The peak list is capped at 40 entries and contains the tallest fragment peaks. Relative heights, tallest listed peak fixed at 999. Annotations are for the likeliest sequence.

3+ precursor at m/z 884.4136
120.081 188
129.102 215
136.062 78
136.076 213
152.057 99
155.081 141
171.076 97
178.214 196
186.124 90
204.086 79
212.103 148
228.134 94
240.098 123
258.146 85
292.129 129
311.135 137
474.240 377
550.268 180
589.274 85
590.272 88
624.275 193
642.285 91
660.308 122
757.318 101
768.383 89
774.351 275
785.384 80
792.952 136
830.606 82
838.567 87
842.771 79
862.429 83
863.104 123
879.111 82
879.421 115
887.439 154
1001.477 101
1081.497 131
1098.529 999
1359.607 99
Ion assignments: 120.081 = F immonium | 136.076 = Y immonium | 212.103 = internal PN | 228.134 = internal QV | 292.129 = internal YQ | 311.135 = b3-H2O | 474.240 = y4 | 589.274 = y5 | 624.275 = b6-H2O | 642.285 = b6 | 660.308 = y6 | 757.318 = y7-NH3 | 774.351 = y7 | 887.439 = y8 | 1001.477 = y9 | 1081.497 = y10-NH3 | 1098.529 = y10 | 1359.607 = y12
Proposed peptide: EAQQNAFYQVLNM(ox)PNLNADQRNG
Confidence: 0.90
Also possible: none found
Formula: C111H171N35O39S; Monoisotopic mass: 2650.2194 Da; Matched intensity: 60%; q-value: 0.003; Protein match: Immunoglobulin G-binding protein A (spa, P38507); Residues: 41-63; Measured neutral mass: 2650.219 Da

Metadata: The sample analysed here came from Homo sapiens. Conditions of this sample: extract: HLA-I bound peptides (immunoprecipitation). A protease was not used on the sample before the peptides were measured. How were the spectra acquired? On Orbitrap Fusion Lumos, using HCD.